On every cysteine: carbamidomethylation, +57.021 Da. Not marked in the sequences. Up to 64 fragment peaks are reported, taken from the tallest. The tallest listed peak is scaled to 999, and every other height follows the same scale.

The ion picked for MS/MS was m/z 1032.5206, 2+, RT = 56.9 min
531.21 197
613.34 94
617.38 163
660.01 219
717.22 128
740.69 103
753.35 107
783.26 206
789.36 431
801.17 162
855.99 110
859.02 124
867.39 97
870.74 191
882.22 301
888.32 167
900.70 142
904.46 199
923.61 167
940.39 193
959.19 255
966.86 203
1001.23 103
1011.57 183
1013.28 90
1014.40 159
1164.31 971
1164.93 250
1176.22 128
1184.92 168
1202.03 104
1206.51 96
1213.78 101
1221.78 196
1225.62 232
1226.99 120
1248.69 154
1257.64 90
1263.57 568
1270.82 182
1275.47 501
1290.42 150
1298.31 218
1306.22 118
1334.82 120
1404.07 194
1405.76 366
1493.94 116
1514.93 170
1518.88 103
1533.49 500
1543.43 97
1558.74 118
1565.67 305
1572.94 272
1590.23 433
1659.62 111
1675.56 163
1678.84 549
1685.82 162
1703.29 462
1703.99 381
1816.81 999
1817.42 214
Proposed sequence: TAAAAICAAVEM[+15.9949]VEEGLITK
Certainty: 0.99
Modified residues: oxidation on M12
Elemental formula: C87H150N22O31S2
Monoisotopic mass: 2063.0279 Da
Precursor mass error: -0.6 ppm
Residues the ladder does not order: T1-A5, E11-M12, G16-I18, T19-K20
Annotation:
531.21,y5
789.36,y7 +EE
888.32,y8 +V
1164.31,y10 +EM[+15.9949]
1263.57,y11 +V
1334.82,y12 +A
1405.76,y13 +A
1565.67,y14 +C
1678.84,y15 +I
801.17,b9
1275.47,b13
1533.49,b15 +EE
1816.81,b18 +GLI
1257.64,b13-H2O
1685.82,b17-H2O
783.26,b9-H2O or y14++

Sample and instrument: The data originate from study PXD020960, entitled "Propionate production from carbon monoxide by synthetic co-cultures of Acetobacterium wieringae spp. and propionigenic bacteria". Species listed for the study: Acetobacterium wieringae and Anaerotignum neopropionicum DSM 3847. Sample conditions: strain: Acetobacterium wieringae strain JM + Anaerotignum neopropionicum DSM 3847; material: cell pellet; treatment: carbon monoxide with 20 mM acetate; medium: basal medium with 1 mM formate, 0.1 g/L yeast extract, 20 mM acetate, CO/N2/CO2 (50:30:20) headspace; time: day 15; extract: SDS lysate, in-gel trypsin digest; fraction: gel slice 1. The protease here was trypsin. Spectra were recorded on LTQ Orbitrap using CID fragmentation. Low-resolution MS/MS; allow 0.5 m/z on fragment masses.